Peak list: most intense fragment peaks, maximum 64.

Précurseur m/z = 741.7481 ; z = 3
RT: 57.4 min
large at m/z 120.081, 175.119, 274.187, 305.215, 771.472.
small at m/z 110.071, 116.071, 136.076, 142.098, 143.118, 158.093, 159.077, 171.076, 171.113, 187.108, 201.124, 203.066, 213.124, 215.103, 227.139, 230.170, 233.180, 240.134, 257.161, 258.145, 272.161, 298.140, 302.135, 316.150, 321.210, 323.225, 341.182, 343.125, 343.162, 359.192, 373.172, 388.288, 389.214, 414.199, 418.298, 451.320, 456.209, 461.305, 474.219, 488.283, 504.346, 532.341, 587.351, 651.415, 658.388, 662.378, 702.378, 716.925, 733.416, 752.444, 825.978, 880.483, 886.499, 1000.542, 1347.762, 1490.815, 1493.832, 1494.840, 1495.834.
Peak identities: 175.119 y1+, 274.187 y2+, 389.214 y3+, 488.283 y4+, 587.351 y5+, 658.388 y6+, 771.472 y7+, 886.499 y8+, 1000.542 y9+, 716.925 y10++, 752.444 y11++, 825.978 y12++, 159.077 b2+, 272.161 b3+, 359.192 b4+, 474.219 b5+, 158.093 y1-NH3+, 257.161 y2-NH3+, 341.182 b4-H2O+, 456.209 b5-H2O+, 143.118 internal-GI-CO, 171.113 internal-GI, 187.108 internal-DV-CO, 201.124 internal-IS, 203.066 internal-SD, 215.103 internal-DV, 240.134 internal-GIS-H2O, 258.145 internal-GIS, 298.140 internal-ISD-H2O, 302.135 internal-SDV, 316.150 internal-ISD, 343.162 internal-NDL, 373.172 internal-GISD, 414.199 internal-NDLA, 504.346 internal-AK[TMTpro], 651.415 internal-FAK[TMTpro], 662.378 internal-K[TMTpro]ND, 733.416 internal-AK[TMTpro]ND, 120.081 Imm-F, 305.215 tag ion
Assignment: TGISDVFAK[TMTpro]NDLAVVDVR
P(correct): 99%
PTMs: a TMTpro tag on K9
Share of listed intensity explained: 76%
Source protein: Nucleolin (NCL, P19338)
Precursor neutral mass: 2222.222 Da

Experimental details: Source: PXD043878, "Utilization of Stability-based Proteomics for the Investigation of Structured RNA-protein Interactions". Sampled organism(s): Homo sapiens. The peptides result from digestion with trypsin. The fragmentation method was HCD, and the measurements were made on Orbitrap Exploris 480.